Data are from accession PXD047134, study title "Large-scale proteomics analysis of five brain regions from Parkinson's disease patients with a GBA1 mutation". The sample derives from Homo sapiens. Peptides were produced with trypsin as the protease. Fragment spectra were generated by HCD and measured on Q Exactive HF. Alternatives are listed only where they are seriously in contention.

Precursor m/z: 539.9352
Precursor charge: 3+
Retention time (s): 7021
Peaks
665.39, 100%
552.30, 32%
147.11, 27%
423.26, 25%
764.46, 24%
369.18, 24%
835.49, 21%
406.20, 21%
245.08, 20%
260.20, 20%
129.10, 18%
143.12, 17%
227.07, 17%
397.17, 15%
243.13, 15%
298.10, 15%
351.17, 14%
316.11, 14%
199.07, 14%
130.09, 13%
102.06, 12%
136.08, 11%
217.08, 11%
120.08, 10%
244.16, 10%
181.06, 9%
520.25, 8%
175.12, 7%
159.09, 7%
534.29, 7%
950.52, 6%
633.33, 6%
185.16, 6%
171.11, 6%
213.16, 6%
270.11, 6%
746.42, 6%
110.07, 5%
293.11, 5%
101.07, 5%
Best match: EAEGAQAVTQLMVDR (60%); or TDFQRPAGAAETEPK (15%)
The fragments do not clearly separate these candidates.
Neutral mass: 1616.784 Da
Identified fragments (top candidate):
175.12: y1
520.25: y4
633.33: y5
102.06: a1
101.07: imm Q